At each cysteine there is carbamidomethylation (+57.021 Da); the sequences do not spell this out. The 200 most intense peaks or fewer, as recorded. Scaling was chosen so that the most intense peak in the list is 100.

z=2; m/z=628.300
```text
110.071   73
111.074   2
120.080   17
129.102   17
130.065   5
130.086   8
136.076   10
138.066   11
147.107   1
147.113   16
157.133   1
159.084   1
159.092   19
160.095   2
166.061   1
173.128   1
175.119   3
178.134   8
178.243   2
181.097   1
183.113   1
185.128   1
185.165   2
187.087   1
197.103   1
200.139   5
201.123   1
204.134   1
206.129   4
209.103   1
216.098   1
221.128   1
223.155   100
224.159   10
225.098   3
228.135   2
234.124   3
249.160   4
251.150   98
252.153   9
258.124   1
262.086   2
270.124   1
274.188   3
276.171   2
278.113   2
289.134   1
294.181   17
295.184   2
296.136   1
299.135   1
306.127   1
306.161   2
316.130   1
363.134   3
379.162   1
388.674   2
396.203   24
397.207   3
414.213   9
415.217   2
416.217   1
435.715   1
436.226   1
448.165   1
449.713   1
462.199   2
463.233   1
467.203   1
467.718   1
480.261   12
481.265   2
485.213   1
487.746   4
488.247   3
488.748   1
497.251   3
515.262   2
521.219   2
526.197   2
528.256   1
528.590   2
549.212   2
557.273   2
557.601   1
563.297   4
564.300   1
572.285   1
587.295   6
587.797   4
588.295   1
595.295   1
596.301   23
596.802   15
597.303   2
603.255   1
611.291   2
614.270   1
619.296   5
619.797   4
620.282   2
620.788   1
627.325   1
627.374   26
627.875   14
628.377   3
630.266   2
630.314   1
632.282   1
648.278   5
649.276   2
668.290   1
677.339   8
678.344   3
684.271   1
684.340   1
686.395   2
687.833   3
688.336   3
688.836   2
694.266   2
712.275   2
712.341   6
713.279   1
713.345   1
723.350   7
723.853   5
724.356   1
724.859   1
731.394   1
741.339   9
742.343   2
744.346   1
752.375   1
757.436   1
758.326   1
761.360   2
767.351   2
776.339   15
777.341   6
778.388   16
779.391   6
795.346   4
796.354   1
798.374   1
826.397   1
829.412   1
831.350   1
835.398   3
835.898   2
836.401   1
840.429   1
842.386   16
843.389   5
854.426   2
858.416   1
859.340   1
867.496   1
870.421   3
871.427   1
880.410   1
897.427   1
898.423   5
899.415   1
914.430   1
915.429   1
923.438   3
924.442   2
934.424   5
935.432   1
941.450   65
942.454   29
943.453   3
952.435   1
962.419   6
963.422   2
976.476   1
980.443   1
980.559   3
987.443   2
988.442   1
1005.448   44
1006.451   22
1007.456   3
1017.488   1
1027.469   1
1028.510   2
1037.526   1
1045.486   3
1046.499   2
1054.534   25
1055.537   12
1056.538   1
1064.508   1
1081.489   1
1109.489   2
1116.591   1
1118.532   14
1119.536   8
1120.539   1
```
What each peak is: {"110.071": "imm. H", "111.074": "imm. H isotope", "120.080": "imm. F", "129.102": "y_1-H2O", "130.086": "y_1-NH3", "136.076": "imm. Y", "147.113": "y_1", "159.092": "imm. W", "160.095": "imm. W isotope", "216.098": "int TGG", "223.155": "a_2", "224.159": "a_2 isotope", "251.150": "b_2", "252.153": "b_2 isotope", "262.086": "int GGM(ox)", "276.171": "y_2-H2O", "294.181": "y_2", "295.184": "y_2 isotope", "363.134": "int TGGM(ox)", "379.162": "int YTGG", "388.674": "b_7 2+", "396.203": "b_3-H2O", "397.207": "b_3-H2O isotope", "414.213": "b_3", "415.217": "b_3 isotope", "416.217": "b_3 2nd isotope", "448.165": "int GGM(ox)W", "463.233": "y_3-NH3", "480.261": "y_3", "481.265": "y_3 isotope", "497.251": "b_4-H2O", "515.262": "b_4", "563.297": "y_4-CH4SO", "564.300": "y_4-CH4SO isotope", "572.285": "b_5", "596.301": "precursor-CH4SO 2+", "596.802": "precursor-CH4SO 2+ isotope", "597.303": "precursor-CH4SO 2+ 2nd isotope", "611.291": "b_6-H2O", "619.296": "precursor-H2O 2+", "619.797": "precursor-H2O 2+ isotope", "677.339": "y_6-CH4SO", "678.344": "y_6-CH4SO isotope", "712.341": "b_7-CH4SO", "713.345": "b_7-CH4SO isotope", "741.339": "y_6", "742.343": "y_6 isotope", "758.326": "b_7-H2O", "776.339": "b_7", "777.341": "b_7 isotope", "778.388": "y_7-CH4SO", "779.391": "y_7-CH4SO isotope", "842.386": "y_7", "843.389": "y_7 isotope", "898.423": "b_8-CH4SO", "934.424": "a_8", "935.432": "a_8 isotope", "941.450": "y_8-CH4SO", "942.454": "y_8-CH4SO isotope", "943.453": "y_8-CH4SO 2nd isotope", "962.419": "b_8", "963.422": "b_8 isotope", "987.443": "y_8-H2O", "988.442": "y_8-H2O isotope", "1005.448": "y_8", "1006.451": "y_8 isotope", "1007.456": "y_8 2nd isotope", "1045.486": "b_9-CH4SO", "1054.534": "y_9-CH4SO", "1055.537": "y_9-CH4SO isotope", "1056.538": "y_9-CH4SO 2nd isotope", "1081.489": "a_9", "1109.489": "b_9", "1118.532": "y_9", "1119.536": "y_9 isotope", "1120.539": "y_9 2nd isotope"}
Proposed sequence: HLYTGGM(ox)WFK (confident, 99%)
Modified residues: oxidation on M7
Theoretical neutral mass: 1254.5856 Da
Matched intensity: 76%
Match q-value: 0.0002
Termini: one end was not made by the enzyme

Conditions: Sample: Prevotella intermedia ATCC 25611 = DSM 20706. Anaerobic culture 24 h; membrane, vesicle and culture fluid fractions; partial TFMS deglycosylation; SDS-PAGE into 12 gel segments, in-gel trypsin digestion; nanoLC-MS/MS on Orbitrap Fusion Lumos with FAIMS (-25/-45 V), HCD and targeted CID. Experimental condition: strain: ATCC 25611; medium: brain-heart infusion and tryptic soy broth with hemin, vitamin K and cysteine; time: 24 h growth. Protein cleavage by trypsin. Acquired on Orbitrap Fusion Lumos.